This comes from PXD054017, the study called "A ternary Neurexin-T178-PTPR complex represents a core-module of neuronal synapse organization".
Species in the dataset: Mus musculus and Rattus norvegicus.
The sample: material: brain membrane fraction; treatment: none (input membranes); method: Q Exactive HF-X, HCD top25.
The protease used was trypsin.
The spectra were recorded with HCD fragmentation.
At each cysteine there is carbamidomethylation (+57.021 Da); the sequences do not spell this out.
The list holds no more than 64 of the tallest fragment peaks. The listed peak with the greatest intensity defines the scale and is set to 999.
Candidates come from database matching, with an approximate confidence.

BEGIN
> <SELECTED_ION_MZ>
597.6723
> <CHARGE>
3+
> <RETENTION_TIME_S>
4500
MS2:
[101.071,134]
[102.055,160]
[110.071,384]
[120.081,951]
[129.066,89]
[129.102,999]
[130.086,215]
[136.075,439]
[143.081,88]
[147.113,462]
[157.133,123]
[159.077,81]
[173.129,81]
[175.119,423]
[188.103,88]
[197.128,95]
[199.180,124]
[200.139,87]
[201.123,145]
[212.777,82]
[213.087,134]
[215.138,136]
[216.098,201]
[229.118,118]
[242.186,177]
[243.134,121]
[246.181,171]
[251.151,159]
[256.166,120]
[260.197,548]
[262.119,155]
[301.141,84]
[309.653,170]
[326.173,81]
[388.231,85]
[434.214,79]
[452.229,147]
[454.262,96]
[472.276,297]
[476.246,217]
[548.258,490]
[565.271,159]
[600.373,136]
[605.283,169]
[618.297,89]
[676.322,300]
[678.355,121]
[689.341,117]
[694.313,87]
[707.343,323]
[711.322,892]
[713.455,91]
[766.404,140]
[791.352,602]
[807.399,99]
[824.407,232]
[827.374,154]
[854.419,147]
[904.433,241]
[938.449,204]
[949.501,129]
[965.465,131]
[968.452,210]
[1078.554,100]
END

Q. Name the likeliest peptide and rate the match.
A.
* IADHQIETGLLKPDLK	high, 99%

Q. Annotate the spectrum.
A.
* 101.071 = imm Q
* 102.055 = imm E
* 110.071 = imm H
* 129.102 = y(1)-18
* 130.086 = y(1)-17
* 147.113 = y(1)
* 157.133 = a(2)
* 242.186 = y(2)-18
* 260.197 = y(2)
* 326.173 = PDL internal
* 454.262 = y(4)-18
* 472.276 = y(4)
* 565.271 = b(5)
* 600.373 = y(5)
* 678.355 = b(6)
* 713.455 = y(6)
* 766.404 = b(14)(2+)
* 807.399 = b(7)
* 965.465 = b(9)
* 1078.554 = b(10)

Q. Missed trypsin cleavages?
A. There are none.

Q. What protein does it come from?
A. Electrogenic sodium bicarbonate cotransporter 1 (Slc4a4, O88343, Mus musculus), residues 186 to 201; the same sequence is also encoded elsewhere (other genes: 1).

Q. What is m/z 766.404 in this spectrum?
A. m/z: 766.404 | Ion: b(14)(2+) | Description: the first 14 residues (IADHQIETGLLKPD), charge 2+